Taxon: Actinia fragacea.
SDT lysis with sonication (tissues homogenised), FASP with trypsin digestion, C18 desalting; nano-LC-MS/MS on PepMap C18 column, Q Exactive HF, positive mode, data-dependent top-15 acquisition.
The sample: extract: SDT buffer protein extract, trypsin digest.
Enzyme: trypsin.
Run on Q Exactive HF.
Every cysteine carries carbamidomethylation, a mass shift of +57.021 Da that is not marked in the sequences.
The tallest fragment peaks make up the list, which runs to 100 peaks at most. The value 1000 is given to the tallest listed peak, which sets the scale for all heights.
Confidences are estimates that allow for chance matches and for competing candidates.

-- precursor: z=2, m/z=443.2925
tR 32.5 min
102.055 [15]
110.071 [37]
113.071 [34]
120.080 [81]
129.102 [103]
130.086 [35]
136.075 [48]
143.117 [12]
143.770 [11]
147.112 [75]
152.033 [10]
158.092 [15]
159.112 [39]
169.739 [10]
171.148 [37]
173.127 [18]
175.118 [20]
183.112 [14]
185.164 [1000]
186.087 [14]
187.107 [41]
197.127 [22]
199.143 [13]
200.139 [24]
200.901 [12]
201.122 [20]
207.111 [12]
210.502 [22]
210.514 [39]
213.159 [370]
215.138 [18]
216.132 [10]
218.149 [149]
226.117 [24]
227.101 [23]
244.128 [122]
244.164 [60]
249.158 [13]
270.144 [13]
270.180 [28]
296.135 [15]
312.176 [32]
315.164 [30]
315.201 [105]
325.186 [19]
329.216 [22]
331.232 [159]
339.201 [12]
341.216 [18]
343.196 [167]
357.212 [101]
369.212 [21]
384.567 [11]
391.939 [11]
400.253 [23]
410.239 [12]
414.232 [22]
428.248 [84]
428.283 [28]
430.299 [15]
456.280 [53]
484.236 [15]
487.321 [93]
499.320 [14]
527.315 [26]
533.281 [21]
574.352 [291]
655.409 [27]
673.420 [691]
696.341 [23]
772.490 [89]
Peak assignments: 129.10 y1-H2O | 130.09 y1-NH3 | 147.11 y1 | 159.11 VS-CO internal | 171.15 VV-CO internal | 185.16 a2 | 187.11 VS internal | 199.14 VV internal | 200.14 y2-H2O | 201.12 y2-NH3 | 213.16 b2 | 218.15 y2 | 226.12 VSG-H2O internal | 244.13 VSG internal | 244.16 y5^2+ | 270.18 GVI internal | 331.23 y3 | 341.22 GVIA internal | 343.20 VVSG internal | 357.21 SGVI internal | 428.28 a5 | 430.30 y4 | 456.28 b5 | 487.32 y5 | 574.35 y6 | 655.41 y7-H2O | 673.42 y7 | 772.49 y8
Peptide candidates:
- LVVSGVIAK 0.99
PTMs: none | Molecular formula: C41H76N10O11 | Precursor mass error: +1.1 ppm | Backbone bonds with an ion: 8 of 8 | Precursor neutral mass: 884.570 Da | Order not shown by the fragments: none